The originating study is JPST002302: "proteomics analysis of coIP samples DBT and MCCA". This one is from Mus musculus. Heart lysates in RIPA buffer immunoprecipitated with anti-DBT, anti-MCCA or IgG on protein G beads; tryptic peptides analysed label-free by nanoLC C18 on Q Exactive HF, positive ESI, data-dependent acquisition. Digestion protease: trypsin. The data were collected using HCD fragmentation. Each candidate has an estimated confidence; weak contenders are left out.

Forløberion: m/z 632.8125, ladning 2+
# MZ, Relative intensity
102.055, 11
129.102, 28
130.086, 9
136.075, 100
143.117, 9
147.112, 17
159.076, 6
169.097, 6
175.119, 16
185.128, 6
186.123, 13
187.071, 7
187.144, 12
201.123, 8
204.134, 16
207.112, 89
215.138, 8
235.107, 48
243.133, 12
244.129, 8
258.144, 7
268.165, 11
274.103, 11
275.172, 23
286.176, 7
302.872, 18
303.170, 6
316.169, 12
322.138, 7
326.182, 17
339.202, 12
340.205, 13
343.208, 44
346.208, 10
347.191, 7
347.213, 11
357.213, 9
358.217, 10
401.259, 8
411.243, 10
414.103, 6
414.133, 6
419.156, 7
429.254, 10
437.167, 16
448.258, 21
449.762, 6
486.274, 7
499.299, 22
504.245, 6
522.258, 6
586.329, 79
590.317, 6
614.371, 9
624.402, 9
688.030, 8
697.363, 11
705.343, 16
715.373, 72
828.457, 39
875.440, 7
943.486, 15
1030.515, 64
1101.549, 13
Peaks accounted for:
Imm-Y 136.075
a(2) 207.112
y(6) 586.329
y(7) 715.373
y(10) 1030.515
b(2) 235.107
y(3) 343.208
y(8) 828.457
y(5) 499.299
y(3)-NH3 326.182
y(1) 175.119
b(4) 437.167
y(9) 943.486
y(11) 1101.549
internal-LE 243.133
Imm-E 102.055
internal-VPA 268.165
y(7)-H2O 697.363
internal-ASN[Deamidated] 274.103
internal-SGV 244.129
internal-LE-CO 215.138
b(4)-H2O 419.156
b(3) 322.138
internal-PA 169.097
internal-AS 159.076
Call: YASN[Deamidated]LESGVPAR (confident, 99%)
Modifications: deamidation on N4; Formula: C54H85N15O20; Theoretical neutral mass: 1263.6095 Da; Precursor error: +0.7 ppm; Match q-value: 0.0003